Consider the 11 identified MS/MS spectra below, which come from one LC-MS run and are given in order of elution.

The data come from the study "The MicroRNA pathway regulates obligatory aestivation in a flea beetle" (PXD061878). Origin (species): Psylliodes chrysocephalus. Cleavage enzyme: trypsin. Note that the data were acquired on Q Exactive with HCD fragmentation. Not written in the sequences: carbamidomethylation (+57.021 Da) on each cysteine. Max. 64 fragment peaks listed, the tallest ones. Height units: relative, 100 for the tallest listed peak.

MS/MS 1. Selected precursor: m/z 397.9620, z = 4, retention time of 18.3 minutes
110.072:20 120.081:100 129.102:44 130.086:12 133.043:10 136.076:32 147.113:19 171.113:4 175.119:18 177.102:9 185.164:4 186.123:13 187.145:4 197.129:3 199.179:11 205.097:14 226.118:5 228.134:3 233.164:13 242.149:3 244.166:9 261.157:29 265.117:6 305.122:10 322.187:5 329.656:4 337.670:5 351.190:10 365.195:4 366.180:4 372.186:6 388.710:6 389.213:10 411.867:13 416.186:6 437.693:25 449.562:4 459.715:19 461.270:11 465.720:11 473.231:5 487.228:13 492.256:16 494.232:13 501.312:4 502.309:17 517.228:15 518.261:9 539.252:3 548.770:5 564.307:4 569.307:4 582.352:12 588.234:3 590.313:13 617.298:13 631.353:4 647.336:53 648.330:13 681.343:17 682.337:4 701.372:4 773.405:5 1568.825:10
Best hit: LGAIHADHGDVIQNK via the M+1 peak [secure]
Calculated mass: 1586.8165 Da; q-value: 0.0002; Measured neutral mass: 1587.819 Da (M+1 peak)
Marked peaks: 110.072 (imm H), 129.102 (y1-H2O), 130.086 (y1-NH3), 147.113 (y1), 171.113 (b2), 242.149 (b3), 261.157 (y2), 322.187 (int. AIH), 366.180 (y10(3+)), 372.186 (y3-NH3), 389.213 (y3), 411.867 (y11(3+)), 449.562 (y12(3+)), 492.256 (y14(3+)), 494.232 (b10(2+)), 548.770 (y10(2+)), 617.298 (y11(2+)), 773.405 (y7)

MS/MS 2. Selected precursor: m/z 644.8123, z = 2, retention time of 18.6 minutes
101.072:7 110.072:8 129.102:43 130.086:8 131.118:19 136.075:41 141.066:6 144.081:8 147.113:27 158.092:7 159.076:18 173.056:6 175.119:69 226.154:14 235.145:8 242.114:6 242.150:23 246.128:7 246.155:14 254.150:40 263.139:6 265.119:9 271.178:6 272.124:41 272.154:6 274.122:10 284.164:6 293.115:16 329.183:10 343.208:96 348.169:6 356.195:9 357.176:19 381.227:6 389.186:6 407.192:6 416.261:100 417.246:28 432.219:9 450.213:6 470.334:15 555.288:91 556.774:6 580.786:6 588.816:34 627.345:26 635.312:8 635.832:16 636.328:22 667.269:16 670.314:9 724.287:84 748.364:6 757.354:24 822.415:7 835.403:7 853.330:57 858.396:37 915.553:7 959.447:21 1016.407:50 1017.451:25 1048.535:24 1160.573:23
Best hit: GTLGTTSDPDPAR via the M+1 peak [secure]
Calculated mass: 1286.6103 Da; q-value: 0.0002; Measured neutral mass: 1287.610 Da (M+1 peak)
Marked peaks: 141.066 (b2-H2O), 158.092 (y1-NH3), 159.076 (b2), 175.119 (y1), 246.155 (y2), 254.150 (b3-H2O), 329.183 (b4), 343.208 (y3), 555.288 (y5), 635.312 (p-H2O(2+)), 670.314 (y6), 757.354 (y7), 858.396 (y8), 959.447 (y9)

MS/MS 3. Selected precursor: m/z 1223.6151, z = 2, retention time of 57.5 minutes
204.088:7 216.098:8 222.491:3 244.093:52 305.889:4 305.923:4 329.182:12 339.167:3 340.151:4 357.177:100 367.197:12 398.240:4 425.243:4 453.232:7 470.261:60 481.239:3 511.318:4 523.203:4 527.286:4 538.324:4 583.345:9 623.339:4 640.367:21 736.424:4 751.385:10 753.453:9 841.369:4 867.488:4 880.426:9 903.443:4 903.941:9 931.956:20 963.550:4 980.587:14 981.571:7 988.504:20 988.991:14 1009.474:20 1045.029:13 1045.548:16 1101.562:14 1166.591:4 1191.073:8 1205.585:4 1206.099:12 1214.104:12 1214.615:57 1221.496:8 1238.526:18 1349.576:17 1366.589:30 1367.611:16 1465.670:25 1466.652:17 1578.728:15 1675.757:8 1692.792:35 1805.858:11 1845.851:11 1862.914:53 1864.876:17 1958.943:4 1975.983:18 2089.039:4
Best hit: NELLLGLNLVQNDEERNNGYK via the M+1 peak [probable]
Calculated mass: 2444.2296 Da; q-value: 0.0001; Measured neutral mass: 2445.216 Da (M+1 peak)
Marked peaks: 216.098 (a2), 244.093 (b2), 329.182 (a3), 339.167 (b3-H2O), 340.151 (b3-NH3), 357.177 (b3), 367.197 (y3), 398.240 (int. LGLN), 453.232 (b4-NH3), 470.261 (b4), 481.239 (y4), 583.345 (b5), 623.339 (b6-NH3), 640.367 (b6), 736.424 (b7-NH3), 751.385 (y6), 753.453 (b7), 867.488 (b8), 880.426 (y7), 903.443 (y15(2+)), 903.941 (y15(2+) 13C), 931.956 (y16(2+)), 963.550 (b9-NH3), 980.587 (b9), 988.504 (y17(2+)), 1009.474 (y8), 1045.029 (y18(2+)), 1101.562 (y19(2+)), 1214.104 (p-H2O(2+)), 1214.615 (p-NH3(2+)), 1221.496 (y10-NH3), 1238.526 (y10), 1349.576 (y11-NH3), 1366.589 (y11), 1465.670 (y12), 1578.728 (y13), 1675.757 (y14-NH3), 1692.792 (y14), 1805.858 (y15), 1845.851 (y16-NH3), 1862.914 (y16), 1958.943 (y17-NH3), 1975.983 (y17), 2089.039 (y18)

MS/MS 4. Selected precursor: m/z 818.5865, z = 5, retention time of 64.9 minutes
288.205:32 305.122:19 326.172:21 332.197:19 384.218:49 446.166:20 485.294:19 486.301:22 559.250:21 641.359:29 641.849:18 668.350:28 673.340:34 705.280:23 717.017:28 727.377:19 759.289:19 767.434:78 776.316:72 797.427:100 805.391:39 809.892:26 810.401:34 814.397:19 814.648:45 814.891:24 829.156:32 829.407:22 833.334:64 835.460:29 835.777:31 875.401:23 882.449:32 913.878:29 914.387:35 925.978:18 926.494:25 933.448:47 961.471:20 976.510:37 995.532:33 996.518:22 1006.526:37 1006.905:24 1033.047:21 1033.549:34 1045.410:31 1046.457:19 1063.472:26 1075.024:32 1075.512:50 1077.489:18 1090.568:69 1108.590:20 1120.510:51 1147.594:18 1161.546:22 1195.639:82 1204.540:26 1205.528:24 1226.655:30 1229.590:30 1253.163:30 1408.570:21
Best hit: KNMNCGAGPDCGSSFNPIDLTEEDKQLILDVHNELR via the M+2 peak [probable]; KNMNCGAGPDCGSSFN[+0.9840]PIDLTEEDKQLILDVHNELR via the M+1 peak [outside chance]
Calculated mass: 4085.8881 Da; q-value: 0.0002; Measured neutral mass: 4087.896 Da (M+2 peak)
Marked peaks for the first candidate: 288.205 (y2), 326.172 (int. PID), 384.218 (y6(2+)), 668.350 (y5), 705.280 (b6), 727.377 (y18(3+)), 759.289 (b7-NH3), 776.316 (b7), 797.427 (y20(3+)), 833.334 (b8), 882.449 (y7), 925.978 (y15(2+)), 961.471 (y25(3+)), 976.510 (y16(2+)), 995.532 (y8), 1033.047 (y17(2+)), 1033.549 (y17(2+) 13C), 1045.410 (b10), 1090.568 (y18(2+)), 1108.590 (y9), 1195.639 (y20(2+))

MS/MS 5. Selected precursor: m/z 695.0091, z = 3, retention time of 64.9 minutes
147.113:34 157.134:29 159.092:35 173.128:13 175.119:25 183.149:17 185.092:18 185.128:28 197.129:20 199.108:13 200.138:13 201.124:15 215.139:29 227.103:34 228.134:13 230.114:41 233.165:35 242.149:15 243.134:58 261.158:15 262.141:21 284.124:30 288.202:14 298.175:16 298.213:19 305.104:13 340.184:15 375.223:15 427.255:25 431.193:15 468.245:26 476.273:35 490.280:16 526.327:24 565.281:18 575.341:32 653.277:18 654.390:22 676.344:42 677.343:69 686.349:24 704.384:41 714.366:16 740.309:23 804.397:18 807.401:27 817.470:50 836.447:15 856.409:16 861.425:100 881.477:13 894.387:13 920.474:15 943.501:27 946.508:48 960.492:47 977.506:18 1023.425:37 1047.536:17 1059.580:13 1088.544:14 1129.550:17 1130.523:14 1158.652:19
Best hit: KDFMMSPGELELEVTLDK via the M+1 peak [secure]
Calculated mass: 2081.0061 Da; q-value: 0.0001; Measured neutral mass: 2082.005 Da (M+1 peak)
Marked peaks: 147.113 (y1), 227.103 (b2-NH3), 262.141 (y2), 284.124 (int. PGE), 375.223 (y3), 476.273 (y4), 575.341 (y5), 653.277 (b5), 704.384 (y6), 740.309 (b6), 817.470 (y7), 894.387 (b8), 946.508 (y8), 1023.425 (b9), 1059.580 (y9)

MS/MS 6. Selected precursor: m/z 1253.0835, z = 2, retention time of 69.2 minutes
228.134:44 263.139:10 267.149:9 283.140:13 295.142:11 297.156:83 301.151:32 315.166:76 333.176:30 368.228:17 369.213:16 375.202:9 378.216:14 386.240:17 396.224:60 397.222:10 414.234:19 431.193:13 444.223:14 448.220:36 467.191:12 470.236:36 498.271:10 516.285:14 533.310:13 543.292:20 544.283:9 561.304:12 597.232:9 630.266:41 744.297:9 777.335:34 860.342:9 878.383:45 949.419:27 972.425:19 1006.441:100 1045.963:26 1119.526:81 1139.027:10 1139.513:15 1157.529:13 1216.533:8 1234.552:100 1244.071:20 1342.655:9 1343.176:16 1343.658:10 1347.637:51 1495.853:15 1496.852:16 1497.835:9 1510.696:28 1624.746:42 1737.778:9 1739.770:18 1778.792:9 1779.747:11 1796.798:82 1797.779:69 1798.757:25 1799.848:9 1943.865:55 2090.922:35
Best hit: INSVFFGDNYIDLGATFCHGEK via the M+1 peak [secure]
Calculated mass: 2503.1478 Da; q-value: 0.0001; Measured neutral mass: 2504.152 Da (M+1 peak)
Marked peaks: 228.134 (b2), 267.149 (int. FF-CO), 283.140 (int. NSV-H2O), 295.142 (int. FF), 297.156 (b3-H2O), 301.151 (int. NSV), 315.166 (b3), 333.176 (y3), 386.240 (a4), 396.224 (b4-H2O), 414.234 (b4), 448.220 (int. NSVF), 467.191 (int. FFGD), 470.236 (y4), 533.310 (a5), 543.292 (b5-H2O), 561.304 (b5), 630.266 (y5), 777.335 (y6), 878.383 (y7), 949.419 (y8), 972.425 (y17(2+)), 1006.441 (y9), 1045.963 (y18(2+)), 1119.526 (y10), 1139.027 (y20(2+)), 1139.513 (b10-H2O), 1157.529 (b10), 1216.533 (y11-H2O), 1234.552 (y11), 1244.071 (p-NH3(2+)), 1347.637 (y12), 1510.696 (y13), 1624.746 (y14), 1739.770 (y15), 1778.792 (y16-H2O), 1796.798 (y16), 1943.865 (y17), 2090.922 (y18)

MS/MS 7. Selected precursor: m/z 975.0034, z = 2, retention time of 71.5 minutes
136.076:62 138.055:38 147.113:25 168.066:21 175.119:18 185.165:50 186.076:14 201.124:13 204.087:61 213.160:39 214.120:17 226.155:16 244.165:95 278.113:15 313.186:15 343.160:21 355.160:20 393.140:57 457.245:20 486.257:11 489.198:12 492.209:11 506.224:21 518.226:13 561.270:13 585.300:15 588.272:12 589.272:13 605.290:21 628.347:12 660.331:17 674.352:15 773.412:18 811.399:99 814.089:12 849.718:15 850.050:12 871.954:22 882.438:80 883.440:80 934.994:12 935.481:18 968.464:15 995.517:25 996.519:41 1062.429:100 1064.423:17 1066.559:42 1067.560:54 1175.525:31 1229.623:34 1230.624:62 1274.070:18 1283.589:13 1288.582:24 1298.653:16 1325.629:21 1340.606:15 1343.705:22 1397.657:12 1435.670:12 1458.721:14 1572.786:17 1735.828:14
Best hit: IVYNDLYAIAPEQYFK via the M+2 peak [secure]
Calculated mass: 1945.9826 Da; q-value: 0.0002; Measured neutral mass: 1947.992 Da (M+2 peak)
Marked peaks: 136.076 (imm Y), 147.113 (y1), 185.165 (a2), 213.160 (b2), 343.160 (int. NDL), 355.160 (int. PEQ), 393.140 (int. YND), 457.245 (y3), 492.209 (int. VYND), 506.224 (int. YNDL), 518.226 (int. PEQY), 585.300 (y4), 588.272 (b5-NH3), 589.272 (b5-NH3 13C), 605.290 (b5), 811.399 (y6), 882.438 (y7), 883.440 (y7 13C), 995.517 (y8), 996.519 (y8 13C), 1066.559 (y9), 1067.560 (y9 13C), 1229.623 (y10), 1230.624 (y10 13C)

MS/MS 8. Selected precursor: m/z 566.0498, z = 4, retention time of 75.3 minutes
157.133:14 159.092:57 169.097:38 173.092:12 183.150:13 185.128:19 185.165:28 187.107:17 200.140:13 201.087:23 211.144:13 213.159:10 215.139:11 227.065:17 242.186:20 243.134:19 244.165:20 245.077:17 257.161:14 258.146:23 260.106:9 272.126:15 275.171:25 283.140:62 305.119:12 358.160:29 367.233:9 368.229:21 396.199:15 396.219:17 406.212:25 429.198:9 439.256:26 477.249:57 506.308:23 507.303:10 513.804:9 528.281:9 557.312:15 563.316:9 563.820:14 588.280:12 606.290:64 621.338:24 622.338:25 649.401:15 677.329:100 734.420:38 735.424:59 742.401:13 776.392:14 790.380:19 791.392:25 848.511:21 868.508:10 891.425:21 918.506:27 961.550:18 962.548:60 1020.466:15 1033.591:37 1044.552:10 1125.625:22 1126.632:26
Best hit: IKPLLDSTWALEDVAEAMQK via the M+3 peak [secure]
Calculated mass: 2257.1664 Da; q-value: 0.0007; Measured neutral mass: 2260.170 Da (M+3 peak)
Marked peaks: 159.092 (imm W), 242.186 (b2), 257.161 (y2-H2O), 258.146 (y2-NH3), 272.126 (int. AEA), 275.171 (y2), 358.160 (int. LED), 406.212 (y3), 429.198 (int. ALED), 439.256 (int. PLLD), 477.249 (y4), 563.316 (b10(2+)), 563.820 (b10(2+) 13C), 588.280 (y5-H2O), 606.290 (y5), 677.329 (y6), 776.392 (y7), 868.508 (b8), 891.425 (y8), 1020.466 (y9), 1125.625 (b10), 1126.632 (b10 13C)

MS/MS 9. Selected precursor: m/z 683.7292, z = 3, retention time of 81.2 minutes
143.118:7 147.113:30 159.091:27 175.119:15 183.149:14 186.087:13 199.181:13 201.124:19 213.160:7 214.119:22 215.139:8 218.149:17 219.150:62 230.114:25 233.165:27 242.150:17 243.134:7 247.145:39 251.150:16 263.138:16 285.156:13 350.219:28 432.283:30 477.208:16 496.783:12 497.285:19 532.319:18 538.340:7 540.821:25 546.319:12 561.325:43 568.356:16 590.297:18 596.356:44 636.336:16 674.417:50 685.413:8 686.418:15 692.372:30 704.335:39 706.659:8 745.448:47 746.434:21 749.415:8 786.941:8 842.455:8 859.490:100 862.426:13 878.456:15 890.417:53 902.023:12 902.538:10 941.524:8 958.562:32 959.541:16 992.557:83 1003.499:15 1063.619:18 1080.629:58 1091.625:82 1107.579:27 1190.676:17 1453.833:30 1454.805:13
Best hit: VFVLHPIEGVVNALETLAK [secure]
Calculated mass: 2048.1670 Da; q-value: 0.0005; Measured neutral mass: 2048.166 Da
Marked peaks: 147.113 (y1), 186.087 (int. NA), 201.124 (y2-NH3), 213.160 (int. VL), 214.119 (int. VN), 215.139 (int. TL), 218.149 (y2), 219.150 (a2), 243.134 (int. IE), 247.145 (b2), 251.150 (int. LH), 285.156 (int. VNA), 350.219 (int. VLH), 432.283 (y4), 496.783 (b9(2+)), 497.285 (int. FVLH), 546.319 (b10(2+)), 561.325 (y5), 596.356 (b5), 745.448 (y7), 786.941 (y15-H2O(2+)), 842.455 (y8-NH3), 859.490 (y8), 902.023 (y17(2+)), 941.524 (y9-NH3), 958.562 (y9), 992.557 (b9), 1091.625 (b10), 1453.833 (y14)

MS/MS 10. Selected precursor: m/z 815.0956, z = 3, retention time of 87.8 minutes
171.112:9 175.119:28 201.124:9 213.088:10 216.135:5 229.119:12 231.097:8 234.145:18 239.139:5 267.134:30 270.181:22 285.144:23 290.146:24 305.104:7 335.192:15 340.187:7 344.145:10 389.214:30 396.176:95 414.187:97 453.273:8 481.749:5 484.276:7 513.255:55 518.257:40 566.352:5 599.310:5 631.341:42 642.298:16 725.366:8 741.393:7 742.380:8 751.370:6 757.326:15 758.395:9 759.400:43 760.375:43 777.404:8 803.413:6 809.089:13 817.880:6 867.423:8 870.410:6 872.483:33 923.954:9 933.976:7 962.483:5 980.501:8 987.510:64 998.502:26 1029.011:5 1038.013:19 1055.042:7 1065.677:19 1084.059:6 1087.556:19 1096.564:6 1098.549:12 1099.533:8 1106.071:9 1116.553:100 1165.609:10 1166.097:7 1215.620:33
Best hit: LGVVDLLVDPLGPGLGSPEEITSK + a calcium ion in place of two protons (+37.947 Da) (site open) [probable]
Measured neutral mass: 2442.265 Da
Marked peaks: 171.112 (b2), 216.135 (y2-H2O), 234.145 (y2), 270.181 (b3), 335.192 (y3), 484.276 (b5), 599.310 (y12-NH3(2+)), 725.366 (y21(3+)), 741.393 (y15(2+)), 758.395 (y22(3+)), 803.413 (y7), 809.089 (p-H2O(3+)), 817.880 (y16(2+)), 867.423 (y17(2+)), 923.954 (y18(2+)), 962.483 (b9), 980.501 (y19(2+)), 1029.011 (y20-H2O(2+)), 1038.013 (y20(2+)), 1087.556 (y21(2+)), 1165.609 (y23(2+))

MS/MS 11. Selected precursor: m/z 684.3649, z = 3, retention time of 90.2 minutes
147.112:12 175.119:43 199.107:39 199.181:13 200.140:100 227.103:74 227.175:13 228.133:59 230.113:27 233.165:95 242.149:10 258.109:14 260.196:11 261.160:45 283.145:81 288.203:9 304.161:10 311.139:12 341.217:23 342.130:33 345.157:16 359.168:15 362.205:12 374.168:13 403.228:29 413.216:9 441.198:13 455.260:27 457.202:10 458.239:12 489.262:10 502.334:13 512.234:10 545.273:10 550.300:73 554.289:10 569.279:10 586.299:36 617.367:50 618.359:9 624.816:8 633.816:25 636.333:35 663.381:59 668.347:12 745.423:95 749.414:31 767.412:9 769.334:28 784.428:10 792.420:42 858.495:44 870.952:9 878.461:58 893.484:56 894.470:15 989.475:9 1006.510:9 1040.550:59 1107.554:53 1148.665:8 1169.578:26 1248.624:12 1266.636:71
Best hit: NILNMVVPEFTELFVER via the M+1 peak [secure]
Calculated mass: 2049.0605 Da; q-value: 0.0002; Measured neutral mass: 2050.073 Da (M+1 peak)
Marked peaks: 175.119 (y1), 199.107 (int. PE-CO), 199.181 (int. IL-CO), 200.140 (a2), 227.103 (int. PE), 227.175 (int. IL), 228.133 (b2), 233.165 (int. LF-CO), 261.160 (int. LF), 304.161 (y2), 341.217 (b3), 345.157 (int. NMV), 374.168 (int. PEF), 403.228 (y3), 455.260 (b4), 458.239 (int. LNMV), 550.300 (y4), 569.279 (b5-NH3), 586.299 (b5), 624.816 (y10-H2O(2+)), 633.816 (y10(2+)), 663.381 (y5), 668.347 (b6-NH3), 767.412 (b7-NH3), 784.428 (b7), 792.420 (y6), 893.484 (y7), 1040.550 (y8), 1169.578 (y9), 1248.624 (y10-H2O), 1266.636 (y10)